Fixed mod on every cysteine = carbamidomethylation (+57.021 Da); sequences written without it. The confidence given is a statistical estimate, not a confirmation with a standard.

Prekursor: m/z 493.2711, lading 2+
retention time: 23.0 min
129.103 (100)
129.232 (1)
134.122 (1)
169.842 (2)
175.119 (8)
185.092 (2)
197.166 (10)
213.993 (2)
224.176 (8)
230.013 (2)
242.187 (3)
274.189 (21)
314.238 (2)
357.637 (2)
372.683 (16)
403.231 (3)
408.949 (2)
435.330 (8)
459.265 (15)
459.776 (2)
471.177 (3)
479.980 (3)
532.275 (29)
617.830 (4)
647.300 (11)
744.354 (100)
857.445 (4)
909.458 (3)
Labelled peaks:
| m/z | ion |
|---|---|
| 175.119 | y1 |
| 224.176 | b2-H2O |
| 242.187 | b2 |
| 274.189 | y2 |
| 372.683 | y6^2+ |
| 403.231 | y3 |
| 471.177 | internal PDEE |
| 532.275 | y4 |
| 647.300 | y5 |
| 744.354 | y6 |
| 857.445 | y7 |
Proposed sequence: KIPDEEVR
Estimated probability: 99%
Competing matches: none
Chemical formula: C42H72N12O15; From protein: Endophilin-A3 (SH3GL3, Q99963); Location: 177-184; Neutral mass: 984.528 Da; Stretches of unproven order: none

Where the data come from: The sample derives from Homo sapiens. The technique used to fragment the peptides was HCD.